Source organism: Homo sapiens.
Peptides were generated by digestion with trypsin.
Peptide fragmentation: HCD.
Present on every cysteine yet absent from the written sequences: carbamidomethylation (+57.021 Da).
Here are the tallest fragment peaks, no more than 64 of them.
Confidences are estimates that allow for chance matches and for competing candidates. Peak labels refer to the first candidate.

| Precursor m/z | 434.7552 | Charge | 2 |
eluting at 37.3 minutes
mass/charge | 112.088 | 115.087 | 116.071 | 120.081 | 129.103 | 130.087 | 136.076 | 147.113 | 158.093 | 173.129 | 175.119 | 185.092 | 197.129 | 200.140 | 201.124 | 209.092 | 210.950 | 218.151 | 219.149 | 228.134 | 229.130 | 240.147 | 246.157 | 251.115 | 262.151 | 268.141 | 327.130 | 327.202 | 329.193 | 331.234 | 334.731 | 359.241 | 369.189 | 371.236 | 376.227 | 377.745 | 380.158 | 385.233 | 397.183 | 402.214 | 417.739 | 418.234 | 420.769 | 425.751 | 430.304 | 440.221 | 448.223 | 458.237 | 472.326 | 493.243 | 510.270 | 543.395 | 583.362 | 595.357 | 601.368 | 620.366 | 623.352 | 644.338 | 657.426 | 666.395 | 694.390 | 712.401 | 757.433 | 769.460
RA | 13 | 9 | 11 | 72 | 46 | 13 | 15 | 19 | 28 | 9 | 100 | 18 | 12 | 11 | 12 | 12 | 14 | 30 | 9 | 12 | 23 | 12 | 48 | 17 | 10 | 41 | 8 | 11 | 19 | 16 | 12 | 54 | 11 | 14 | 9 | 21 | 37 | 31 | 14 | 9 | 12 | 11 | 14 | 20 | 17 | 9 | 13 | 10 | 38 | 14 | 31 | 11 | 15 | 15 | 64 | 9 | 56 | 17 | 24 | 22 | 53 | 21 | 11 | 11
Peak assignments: y1+ = 175.119, y2+ = 246.157, y3+ = 359.241, y4+ = 472.326, y5+ = 601.368, b2+ = 268.141, b3+ = 397.183, b4+ = 510.270, b5+ = 623.352, b6+ = 694.390, y1-NH3+ = 158.093, y2-NH3+ = 229.130, y5-H2O+ = 583.362, b2-NH3+ = 251.115, b3-NH3+ = 380.158, b4-NH3+ = 493.243, a2+ = 240.147, a3+ = 369.189, a5+ = 595.357, a6+ = 666.395, parent-H2O++ = 425.751, R-NH3 immonium = 112.088
ID: [-17.0265]-QRELLAR (very likely) or [-17.0265]-QRELIAR (long shot)
Theoretical neutral mass: 867.4927 Da; Intensity explained: 52%